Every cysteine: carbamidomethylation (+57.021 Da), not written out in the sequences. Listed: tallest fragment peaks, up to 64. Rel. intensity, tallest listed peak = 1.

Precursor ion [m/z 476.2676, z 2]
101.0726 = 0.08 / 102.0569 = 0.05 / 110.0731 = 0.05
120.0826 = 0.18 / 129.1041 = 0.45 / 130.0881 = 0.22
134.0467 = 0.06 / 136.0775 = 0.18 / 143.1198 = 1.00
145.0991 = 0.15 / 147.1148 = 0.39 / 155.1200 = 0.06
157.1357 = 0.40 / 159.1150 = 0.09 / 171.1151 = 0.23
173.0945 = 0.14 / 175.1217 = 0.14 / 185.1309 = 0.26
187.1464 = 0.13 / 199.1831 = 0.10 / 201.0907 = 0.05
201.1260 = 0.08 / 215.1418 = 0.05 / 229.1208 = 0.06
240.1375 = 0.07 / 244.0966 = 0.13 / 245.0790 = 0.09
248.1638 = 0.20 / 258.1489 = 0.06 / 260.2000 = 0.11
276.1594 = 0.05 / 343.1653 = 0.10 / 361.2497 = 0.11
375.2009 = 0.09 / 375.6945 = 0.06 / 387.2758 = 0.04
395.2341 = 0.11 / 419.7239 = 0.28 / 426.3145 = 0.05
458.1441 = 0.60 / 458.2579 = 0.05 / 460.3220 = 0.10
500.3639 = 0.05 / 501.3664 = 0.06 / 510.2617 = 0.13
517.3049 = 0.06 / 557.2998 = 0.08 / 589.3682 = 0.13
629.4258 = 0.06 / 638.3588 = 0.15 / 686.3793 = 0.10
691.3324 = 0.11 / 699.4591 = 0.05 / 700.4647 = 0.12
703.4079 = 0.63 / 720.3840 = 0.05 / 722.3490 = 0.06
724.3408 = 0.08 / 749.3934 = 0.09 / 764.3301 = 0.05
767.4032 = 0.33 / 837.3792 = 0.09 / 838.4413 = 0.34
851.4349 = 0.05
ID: LAEKDFTK [0.99]
Precursor error: +14.0 ppm; Intensity explained: 39%; Bond coverage: 7 of 7; Species: Carnobacterium maltaromaticum; Observed mass: 950.521 Da; Residues the ladder does not order: none
Marked peaks: 102.0569: imm(E), 120.0826: imm(F), 129.1041: y1-H2O+, 130.0881: y1-NH3+, 147.1148: y1+, 157.1357: a2+, 185.1309: b2+, 248.1638: y2+, 375.2009: y6-H2O++, 375.6945: y6-NH3++, 395.2341: y3+, 419.7239: y7++, 510.2617: y4+, 557.2998: b5+, 638.3588: y5+, 749.3934: y6-H2O+, 767.4032: y6+, 838.4413: y7+

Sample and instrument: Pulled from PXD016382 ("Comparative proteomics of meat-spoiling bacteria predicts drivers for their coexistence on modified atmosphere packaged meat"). Sample conditions: material: bacterial cells; medium: meat simulation medium; time: exponential growth phase. Proteolysis: trypsin. Instrument = Q Exactive HF-X; fragmentation = HCD.